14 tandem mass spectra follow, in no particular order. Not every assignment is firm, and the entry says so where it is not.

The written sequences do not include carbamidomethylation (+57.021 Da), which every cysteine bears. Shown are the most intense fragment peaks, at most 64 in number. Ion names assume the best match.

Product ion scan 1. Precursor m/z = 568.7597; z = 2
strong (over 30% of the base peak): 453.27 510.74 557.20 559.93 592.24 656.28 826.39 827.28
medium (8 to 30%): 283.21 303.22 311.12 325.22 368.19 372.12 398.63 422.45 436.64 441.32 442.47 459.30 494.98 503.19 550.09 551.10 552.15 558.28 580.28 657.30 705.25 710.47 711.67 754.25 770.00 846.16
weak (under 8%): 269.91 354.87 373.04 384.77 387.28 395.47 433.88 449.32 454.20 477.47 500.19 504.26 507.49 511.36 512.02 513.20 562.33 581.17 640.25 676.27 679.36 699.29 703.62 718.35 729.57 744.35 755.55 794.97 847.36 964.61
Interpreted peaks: 303.22 y3, 557.20 y5, 656.28 y6, 826.39 y8, 311.12 b2, 368.19 b3, 580.28 b5, 372.12 y4-H2O, 459.30 y5-H3PO4, 562.33 b5-H2O, 283.21 a2, 453.27 a4, 559.93 prec-H2O²⁺, 581.17 b5 isotope, 657.30 y6 isotope, 827.28 y8 isotope
Candidate: FYGLVS(ph)SGAR
Match confidence: tentative, 55%
Competing matches: FYGLVSS(ph)GAR [tentative, 45%]
Observed mass: 1135.505 Da

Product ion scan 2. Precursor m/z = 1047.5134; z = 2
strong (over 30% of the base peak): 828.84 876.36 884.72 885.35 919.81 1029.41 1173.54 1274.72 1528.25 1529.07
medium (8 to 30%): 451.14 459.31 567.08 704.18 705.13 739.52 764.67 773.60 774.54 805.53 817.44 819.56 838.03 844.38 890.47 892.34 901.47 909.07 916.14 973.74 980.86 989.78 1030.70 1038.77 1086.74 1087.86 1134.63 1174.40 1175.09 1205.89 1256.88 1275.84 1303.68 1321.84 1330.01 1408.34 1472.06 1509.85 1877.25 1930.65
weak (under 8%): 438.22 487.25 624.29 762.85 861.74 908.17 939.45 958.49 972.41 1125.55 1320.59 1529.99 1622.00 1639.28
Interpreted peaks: 459.31 y4, 773.60 y7, 844.38 y8, 972.41 y10, 1029.41 y11, 1086.74 y12, 1173.54 y13, 1274.72 y14, 1528.25 y17, 764.67 y17²⁺, 828.84 y18²⁺, 885.35 y19²⁺, 567.08 b5, 624.29 b6, 1321.84 b15, 1509.85 y17-H2O, 819.56 y18-H2O²⁺, 919.81 y20-H2O²⁺, 704.18 b7-NH3, 1303.68 b15-H2O, 1038.77 prec-H2O²⁺, 705.13 b7-NH3 isotope, 1087.86 y12 isotope, 1174.40 y13 isotope, 1275.84 y14 isotope, 1529.07 y17 isotope
Candidate: AS(ph)SLQGPVTSGGGAASNLQLAK
Match confidence: tentative, 50%
Competing matches: ASS(ph)LQGPVTSGGGAASNLQLAK [tentative, 50%]
Observed mass: 2093.012 Da

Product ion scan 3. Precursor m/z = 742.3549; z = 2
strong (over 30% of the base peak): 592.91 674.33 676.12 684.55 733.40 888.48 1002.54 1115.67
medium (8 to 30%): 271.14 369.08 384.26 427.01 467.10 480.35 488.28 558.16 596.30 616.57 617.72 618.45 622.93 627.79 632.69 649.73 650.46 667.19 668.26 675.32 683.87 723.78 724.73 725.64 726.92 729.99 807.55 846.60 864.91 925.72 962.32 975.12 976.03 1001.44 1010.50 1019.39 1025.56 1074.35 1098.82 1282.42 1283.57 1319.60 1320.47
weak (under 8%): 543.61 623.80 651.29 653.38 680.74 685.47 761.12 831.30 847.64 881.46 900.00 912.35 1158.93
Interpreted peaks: 488.28 y4, 831.30 y7, 888.48 y8, 1002.54 y9, 1115.67 y10, 1282.42 y11, 369.08 b3, 596.30 b5, 653.38 b6, 592.91 y11-H3PO4²⁺, 271.14 b3-H3PO4, 384.26 b4-H3PO4, 668.26 b7-H3PO4, 1319.60 b12-H2O, 1320.47 b12-NH3, 733.40 prec-H2O²⁺
Candidate: NSS(ph)LNGLTEEVIK
Match confidence: leaning, 70%
Competing matches: NS(ph)SLNGLTEEVIK [doubtful, 25%]
Observed mass: 1482.695 Da

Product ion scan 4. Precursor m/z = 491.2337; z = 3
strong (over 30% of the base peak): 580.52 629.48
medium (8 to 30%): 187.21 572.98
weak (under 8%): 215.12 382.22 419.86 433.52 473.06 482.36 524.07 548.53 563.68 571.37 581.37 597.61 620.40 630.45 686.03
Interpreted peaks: 572.98 y9²⁺, 629.48 y10²⁺, 686.03 y11²⁺, 215.12 b2, 433.52 b7²⁺, 524.07 y9-H3PO4²⁺, 580.52 y10-H3PO4²⁺, 620.40 y10-H2O²⁺, 187.21 a2
Candidate: TLLS(ph)VDRSEM(ox)PK
Match confidence: fairly confident, 90%
Competing matches: none close
Chemical formula: C58H103N16O24PS; Cleavages seen: 4 of 11; Observed mass: 1470.679 Da; Stretches of unproven order: S4-R7, S8-K12

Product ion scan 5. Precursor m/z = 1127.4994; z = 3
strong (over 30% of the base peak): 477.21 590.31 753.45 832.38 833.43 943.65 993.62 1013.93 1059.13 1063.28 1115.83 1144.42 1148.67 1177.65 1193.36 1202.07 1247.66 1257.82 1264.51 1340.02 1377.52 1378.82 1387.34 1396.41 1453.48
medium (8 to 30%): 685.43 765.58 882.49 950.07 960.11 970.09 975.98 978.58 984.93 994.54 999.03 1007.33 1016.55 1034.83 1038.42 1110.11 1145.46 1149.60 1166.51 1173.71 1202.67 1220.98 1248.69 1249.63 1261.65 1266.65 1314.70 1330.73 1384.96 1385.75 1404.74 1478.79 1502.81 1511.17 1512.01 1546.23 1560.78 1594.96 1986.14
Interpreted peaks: 477.21 y4, 590.31 y5, 753.45 y6, 882.49 y7, 1177.65 y9, 1264.51 y10, 1377.52 y11, 1173.71 y22²⁺, 1202.07 y23²⁺, 1340.02 y25²⁺, 1453.48 y27²⁺, 978.58 b8, 1059.13 b21²⁺, 1314.70 b25²⁺, 1166.51 y10-H3PO4, 1378.82 y12-H3PO4, 1330.73 y25-H2O²⁺, 1404.74 y27-H3PO4²⁺, 1512.01 y29-H3PO4²⁺, 832.38 b7-H2O, 1594.96 b30-H2O²⁺, 1007.33 y18²⁺ or a9, 1387.34 b26-H2O²⁺ or y26-H2O²⁺, 1396.41 y26²⁺ or b26²⁺, 1511.17 y28²⁺ or b29-H3PO4²⁺
Candidate: EMVDDLFQGGFGAGGTHNAVLSS(ph)QEYLSQSR
Match confidence: leaning, 75%
Competing matches: EMVDDLFQGGFGAGGTHNAVLS(ph)SQEYLSQSR [doubtful, 20%]
Observed mass: 3379.476 Da

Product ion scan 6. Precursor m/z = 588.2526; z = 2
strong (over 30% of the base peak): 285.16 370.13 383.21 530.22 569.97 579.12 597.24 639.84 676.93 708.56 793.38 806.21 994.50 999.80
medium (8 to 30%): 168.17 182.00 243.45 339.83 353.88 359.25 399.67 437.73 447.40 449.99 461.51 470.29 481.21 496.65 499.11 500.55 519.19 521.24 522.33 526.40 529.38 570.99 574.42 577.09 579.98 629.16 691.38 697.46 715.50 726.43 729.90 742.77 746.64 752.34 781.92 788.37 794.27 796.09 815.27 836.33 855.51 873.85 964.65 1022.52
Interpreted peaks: 182.00 y1, 370.13 y3, 526.40 y5, 597.24 y6, 793.38 y8, 383.21 b4, 806.21 b9, 994.50 b11, 285.16 b4-H3PO4, 481.21 b6-H3PO4, 788.37 b9-H2O, 794.27 y8 isotope
Candidate: SGS(ph)APVAGVSTY
Match confidence: leaning, 65%
Competing matches: S(ph)GSAPVAGVSTY [doubtful, 25%]
Observed mass: 1174.491 Da

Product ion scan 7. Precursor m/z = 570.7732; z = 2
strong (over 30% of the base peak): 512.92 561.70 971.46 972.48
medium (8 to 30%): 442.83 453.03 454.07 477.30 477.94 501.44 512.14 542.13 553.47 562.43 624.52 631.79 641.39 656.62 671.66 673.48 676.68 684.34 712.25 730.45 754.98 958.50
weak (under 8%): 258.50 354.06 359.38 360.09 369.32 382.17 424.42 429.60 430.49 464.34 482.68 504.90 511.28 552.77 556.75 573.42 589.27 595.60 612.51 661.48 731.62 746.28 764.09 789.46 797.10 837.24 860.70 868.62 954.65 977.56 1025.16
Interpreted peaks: 359.38 y3, 501.44 y5, 673.48 y7, 730.45 y8, 477.94 y10²⁺, 542.13 b7-H3PO4, 684.34 b9-H3PO4, 868.62 b11-H3PO4, 561.70 prec-H2O²⁺, 731.62 y8 isotope
Candidate: VSGS(ph)GTAAAALR
Match confidence: tentative, 55%
Competing matches: VS(ph)GSGTAAAALR [tentative, 40%]
Observed mass: 1139.532 Da

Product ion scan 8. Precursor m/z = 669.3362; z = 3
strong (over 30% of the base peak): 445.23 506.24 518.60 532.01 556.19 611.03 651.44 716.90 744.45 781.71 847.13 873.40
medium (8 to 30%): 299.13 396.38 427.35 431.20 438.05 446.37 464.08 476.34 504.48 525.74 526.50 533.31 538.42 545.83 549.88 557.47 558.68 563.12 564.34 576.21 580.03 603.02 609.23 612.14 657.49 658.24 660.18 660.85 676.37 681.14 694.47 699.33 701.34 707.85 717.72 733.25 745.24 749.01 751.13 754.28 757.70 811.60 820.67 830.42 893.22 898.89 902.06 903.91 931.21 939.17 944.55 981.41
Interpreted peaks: 445.23 y5, 744.45 y8, 873.40 y9, 944.55 y10, 847.13 y17²⁺, 532.01 b10²⁺, 716.90 b14²⁺, 781.71 b15²⁺, 902.06 b18²⁺, 518.60 b11-H3PO4²⁺, 446.37 y5 isotope
Candidate: LSISVRS(ph)PAAAEVAEPGSGK
Match confidence: fairly confident, 85%
Competing matches: LSIS(ph)VRSPAAAEVAEPGSGK [doubtful, 10%]; LS(ph)ISVRSPAAAEVAEPGSGK [doubtful, 5%]
Chemical formula: C82H141N24O32P; Cleavages seen: 7 of 19; Observed mass: 2004.987 Da; Stretches of unproven order: L1-I3, S4-A10, V13-A14, P16-S18, G19-K20

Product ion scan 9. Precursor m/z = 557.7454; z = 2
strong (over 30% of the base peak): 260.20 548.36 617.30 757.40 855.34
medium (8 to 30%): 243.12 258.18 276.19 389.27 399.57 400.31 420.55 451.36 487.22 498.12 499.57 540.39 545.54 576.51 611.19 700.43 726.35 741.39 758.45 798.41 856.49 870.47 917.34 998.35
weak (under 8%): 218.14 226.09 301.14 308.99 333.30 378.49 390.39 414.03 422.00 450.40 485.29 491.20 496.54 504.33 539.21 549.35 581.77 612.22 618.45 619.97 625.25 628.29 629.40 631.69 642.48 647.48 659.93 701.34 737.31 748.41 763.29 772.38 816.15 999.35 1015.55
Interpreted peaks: 276.19 y2, 389.27 y3, 504.33 y4, 617.30 y5, 798.41 y6, 855.34 y7, 1015.55 y8, 260.20 b2, 498.12 b4, 611.19 b5, 726.35 b6, 258.18 y2-H2O, 487.22 y4-NH3, 700.43 y6-H3PO4, 757.40 y7-H3PO4, 917.34 y8-H3PO4, 998.35 y8-NH3, 243.12 b2-NH3, 628.29 b6-H3PO4, 741.39 b7-H3PO4, 870.47 b8-H3PO4, 548.36 prec-H2O²⁺, 390.39 y3 isotope, 612.22 b5 isotope, 618.45 y5 isotope, 701.34 y6-H3PO4 isotope, 758.45 y7-H3PO4 isotope, 856.49 y7 isotope, 999.35 y8-NH3 isotope
Candidate: VCGT(ph)IDIEK
Match confidence: confident, 99%
Competing matches: none close
Chemical formula: C43H76N11O19PS; Cleavages seen: 7 of 8; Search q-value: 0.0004; Observed mass: 1113.476 Da; Stretches of unproven order: E8-K9

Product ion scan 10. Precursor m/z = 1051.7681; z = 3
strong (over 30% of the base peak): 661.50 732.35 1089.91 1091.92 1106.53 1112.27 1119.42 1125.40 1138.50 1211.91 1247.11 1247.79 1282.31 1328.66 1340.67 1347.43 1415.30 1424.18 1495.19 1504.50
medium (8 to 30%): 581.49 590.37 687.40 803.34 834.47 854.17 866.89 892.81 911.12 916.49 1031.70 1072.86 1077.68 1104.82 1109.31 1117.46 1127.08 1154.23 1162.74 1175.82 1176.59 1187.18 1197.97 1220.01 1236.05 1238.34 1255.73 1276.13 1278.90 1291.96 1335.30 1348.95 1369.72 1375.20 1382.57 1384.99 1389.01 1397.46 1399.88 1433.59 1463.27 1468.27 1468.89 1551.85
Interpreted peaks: 590.37 y6, 661.50 y7, 732.35 y8, 803.34 y9, 916.49 y10, 1278.90 y23²⁺, 1399.88 y25²⁺, 1382.57 b11, 1119.42 b18²⁺, 1175.82 b19²⁺, 1211.91 b20²⁺, 1247.11 b21²⁺, 1282.31 b22²⁺, 1347.43 b23²⁺, 1397.46 b24²⁺, 1468.89 b26²⁺, 1504.50 b27²⁺, 1106.53 b9-H2O, 1127.08 b19-H3PO4²⁺, 1162.74 b20-H3PO4²⁺, 1197.97 b21-H3PO4²⁺, 1424.18 b25-H2O²⁺, 1495.19 b27-H2O²⁺
Candidate: QQVLES(ph)ETEEEETEES(ph)EALAAAETAAAK
Match confidence: doubtful, 35%
Competing matches: QQVLES(ph)ETEEEET(ph)EESEALAAAETAAAK [doubtful, 20%]; QQVLESET(ph)EEEETEES(ph)EALAAAETAAAK [doubtful, 15%]; QQVLES(ph)ET(ph)EEEETEESEALAAAETAAAK [doubtful, 10%]; another sequence or form [doubtful, 20%]
Observed mass: 3152.282 Da

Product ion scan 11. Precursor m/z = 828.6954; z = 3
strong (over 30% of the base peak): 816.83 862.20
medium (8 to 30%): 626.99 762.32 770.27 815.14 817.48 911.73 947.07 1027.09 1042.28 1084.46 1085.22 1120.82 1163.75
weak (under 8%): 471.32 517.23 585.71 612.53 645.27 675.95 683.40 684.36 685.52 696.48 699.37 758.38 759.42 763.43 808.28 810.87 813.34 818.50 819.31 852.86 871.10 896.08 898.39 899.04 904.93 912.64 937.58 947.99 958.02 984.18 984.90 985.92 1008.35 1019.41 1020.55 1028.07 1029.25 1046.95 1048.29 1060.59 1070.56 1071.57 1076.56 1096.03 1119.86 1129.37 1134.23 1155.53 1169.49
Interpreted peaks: 699.37 y7, 1070.56 y10, 675.95 y12²⁺, 862.20 y15²⁺, 911.73 y16²⁺, 947.07 y17²⁺, 1027.09 y18²⁺, 1084.46 y19²⁺, 1163.75 y21²⁺, 762.32 b8, 1019.41 b10, 626.99 y12-H3PO4²⁺, 817.48 y14-H2O²⁺, 645.27 b7-H2O, 1120.82 b22-H3PO4²⁺, 763.43 b8 isotope, 1020.55 b10 isotope
Candidate: GTSADCAVAWDT(ph)VEELSAAVSHK
Match confidence: fairly confident, 95%
Competing matches: none close
Chemical formula: C101H159N28O41PS; Cleavages seen: 10 of 22; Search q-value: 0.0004; Observed mass: 2483.064 Da; Stretches of unproven order: G1-T2, S3-A4, A9-W10, T12-V13, E14-L16, S17-K23

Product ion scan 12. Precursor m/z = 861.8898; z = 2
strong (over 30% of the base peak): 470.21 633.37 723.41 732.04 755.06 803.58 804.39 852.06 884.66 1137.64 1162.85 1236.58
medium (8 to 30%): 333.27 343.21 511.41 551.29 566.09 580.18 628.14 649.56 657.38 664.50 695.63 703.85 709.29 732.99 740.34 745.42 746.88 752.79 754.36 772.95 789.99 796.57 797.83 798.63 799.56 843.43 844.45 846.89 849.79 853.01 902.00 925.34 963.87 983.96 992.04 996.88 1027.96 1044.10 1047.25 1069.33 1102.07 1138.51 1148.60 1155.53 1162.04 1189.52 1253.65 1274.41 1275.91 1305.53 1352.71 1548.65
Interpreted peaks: 333.27 y3, 740.34 y6, 884.66 y8, 1253.65 y11, 1352.71 y12, 470.21 b5, 1548.65 b15, 1148.60 y10-H2O, 1155.53 y11-H3PO4
Candidate: LSGLVSS(ph)DSGM(ox)FLSAR
Match confidence: tentative, 40%
Competing matches: LSGLVS(ph)SDSGM(ox)FLSAR [doubtful, 35%]; another sequence or form [doubtful, 25%]
Observed mass: 1721.765 Da

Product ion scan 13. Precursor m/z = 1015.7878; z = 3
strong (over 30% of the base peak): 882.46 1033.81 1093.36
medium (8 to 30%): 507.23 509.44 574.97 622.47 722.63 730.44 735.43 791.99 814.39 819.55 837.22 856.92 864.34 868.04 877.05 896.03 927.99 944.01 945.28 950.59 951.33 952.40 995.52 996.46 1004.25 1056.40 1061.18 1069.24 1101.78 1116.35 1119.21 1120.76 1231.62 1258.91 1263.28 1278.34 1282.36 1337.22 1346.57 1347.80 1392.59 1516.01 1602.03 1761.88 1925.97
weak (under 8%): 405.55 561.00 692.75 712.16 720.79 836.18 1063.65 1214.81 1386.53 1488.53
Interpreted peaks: 837.22 y7, 561.00 y10²⁺, 1346.57 y12, 730.44 y13²⁺, 1033.81 y19²⁺, 405.55 b8²⁺, 1093.36 b11, 1925.97 b19, 1231.62 y11-H2O, 836.18 y16-H3PO4²⁺, 927.99 y18-H3PO4²⁺, 712.16 b8-H3PO4, 882.46 b10-H3PO4, 995.52 b11-H3PO4, 1488.53 b16-H3PO4, 1056.40 b22-H3PO4²⁺, 1263.28 b26-H3PO4²⁺
Candidate: LGSSS(ph)GLQGLLPSAAS(ph)LPEPADDDALM(ox)TR
Match confidence: doubtful, 15%
Competing matches: LGSS(ph)SGLQGLLPSAAS(ph)LPEPADDDALM(ox)TR [doubtful, 15%]; LGS(ph)SSGLQGLLPSAAS(ph)LPEPADDDALM(ox)TR [doubtful, 15%]; LGSSS(ph)GLQGLLPS(ph)AASLPEPADDDALM(ox)TR [doubtful, 15%]; another sequence or form [tentative, 40%]
Observed mass: 3044.342 Da

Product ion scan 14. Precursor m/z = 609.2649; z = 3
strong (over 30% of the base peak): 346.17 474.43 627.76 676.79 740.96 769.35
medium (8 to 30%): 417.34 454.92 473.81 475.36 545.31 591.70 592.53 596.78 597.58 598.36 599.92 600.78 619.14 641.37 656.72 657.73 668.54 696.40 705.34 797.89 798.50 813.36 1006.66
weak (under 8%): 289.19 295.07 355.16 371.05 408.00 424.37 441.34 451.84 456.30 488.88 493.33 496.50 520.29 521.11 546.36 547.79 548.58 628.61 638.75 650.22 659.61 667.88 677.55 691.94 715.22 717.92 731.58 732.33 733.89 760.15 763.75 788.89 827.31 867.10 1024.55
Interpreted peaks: 289.19 y3, 346.17 y4, 417.34 y5, 474.43 y6, 545.31 y7, 641.37 b13²⁺, 676.79 b14²⁺, 705.34 b15²⁺, 740.96 b16²⁺, 769.35 b17²⁺, 797.89 b18²⁺, 456.30 y6-H2O, 598.36 y8-H2O, 596.78 b12-H2O²⁺, 592.53 b13-H3PO4²⁺, 627.76 b14-H3PO4²⁺, 696.40 b15-H2O²⁺, 691.94 b16-H3PO4²⁺, 656.72 y14²⁺ or b15-H3PO4²⁺, 475.36 y6 isotope, 546.36 y7 isotope
Candidate: RASAAGDDAES(ph)VAAGAGGGR
Match confidence: leaning, 65%
Competing matches: RAS(ph)AAGDDAESVAAGAGGGR [doubtful, 30%]
Observed mass: 1824.773 Da

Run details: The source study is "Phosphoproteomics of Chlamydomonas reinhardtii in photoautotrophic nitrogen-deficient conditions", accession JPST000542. Protein cleavage by trypsin. For these measurements the instrument was LTQ Orbitrap. Fragment tolerance: 0.5 m/z.